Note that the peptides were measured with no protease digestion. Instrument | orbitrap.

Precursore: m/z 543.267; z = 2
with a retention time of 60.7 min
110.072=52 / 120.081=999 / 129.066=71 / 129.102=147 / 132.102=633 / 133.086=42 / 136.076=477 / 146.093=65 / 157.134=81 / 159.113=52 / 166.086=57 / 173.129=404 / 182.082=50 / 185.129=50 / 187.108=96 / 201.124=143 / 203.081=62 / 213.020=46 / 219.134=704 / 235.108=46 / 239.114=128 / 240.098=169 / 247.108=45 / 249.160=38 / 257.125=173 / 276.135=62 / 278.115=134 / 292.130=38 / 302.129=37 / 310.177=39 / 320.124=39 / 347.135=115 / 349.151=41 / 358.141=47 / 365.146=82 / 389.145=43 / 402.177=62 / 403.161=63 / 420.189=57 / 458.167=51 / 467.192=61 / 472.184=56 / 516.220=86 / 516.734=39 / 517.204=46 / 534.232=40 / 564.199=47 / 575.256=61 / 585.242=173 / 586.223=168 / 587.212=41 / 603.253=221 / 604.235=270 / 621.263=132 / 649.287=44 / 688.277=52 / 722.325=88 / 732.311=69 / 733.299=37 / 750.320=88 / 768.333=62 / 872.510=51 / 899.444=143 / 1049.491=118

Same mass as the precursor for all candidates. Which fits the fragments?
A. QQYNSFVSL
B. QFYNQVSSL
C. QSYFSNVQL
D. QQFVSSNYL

QQYNSFVSL, choice A.

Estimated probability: 99%
Fragment assignments:
imm(F) 120.081
y2 219.134
y1 132.102
imm(Y) 136.076
b5-NH3 604.235
b5-H2O 603.253
b2 257.125
b2-NH3 240.098
y2-H2O 201.124
internal-YN 278.115
b5 621.263
b2-H2O 239.114
internal-YNS-H2O 347.135
internal-VS 187.108
b6-H2O 750.320
b4-H2O 516.220
internal-YNS 365.146
b3-NH3 403.161
b6 768.333
b3-H2O 402.177
b3 420.189
internal-VS-CO 159.113
internal-SF 235.108
b4-NH3 517.204
internal-NSF 349.151
b4 534.232
internal-QY 292.130